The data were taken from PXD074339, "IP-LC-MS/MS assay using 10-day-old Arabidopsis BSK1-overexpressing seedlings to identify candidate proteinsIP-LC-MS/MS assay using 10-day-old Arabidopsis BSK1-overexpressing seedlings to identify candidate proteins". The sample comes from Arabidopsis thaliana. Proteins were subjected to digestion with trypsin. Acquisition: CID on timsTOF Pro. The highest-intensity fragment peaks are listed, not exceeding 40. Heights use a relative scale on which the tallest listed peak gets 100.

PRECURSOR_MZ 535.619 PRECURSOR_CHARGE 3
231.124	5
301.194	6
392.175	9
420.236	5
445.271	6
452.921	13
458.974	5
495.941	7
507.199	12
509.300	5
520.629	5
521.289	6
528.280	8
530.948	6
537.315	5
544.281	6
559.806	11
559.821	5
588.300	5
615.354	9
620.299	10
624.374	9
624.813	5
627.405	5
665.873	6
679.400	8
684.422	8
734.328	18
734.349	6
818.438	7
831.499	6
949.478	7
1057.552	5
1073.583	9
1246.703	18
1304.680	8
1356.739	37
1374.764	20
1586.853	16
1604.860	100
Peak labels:
  544.281 int(QKTE[+57.0215])
  559.806 y(9)++
  588.300 b(5)
  615.354 y(10)-NH3++
  624.813 b(10)++
  627.405 y(5)
  831.499 y(7)
  1246.703 y(10)
  1356.739 y(11)-H2O
  1374.764 y(11)
  1604.860 precursor
Peptide matches:
1) TEQKTE[+57.0215]GFNRLPK: 40%
2) TEQKTEGFNRLPK[+57.0215]: 25%
3) TEQK[+57.0215]TEGFNRLPK: 5%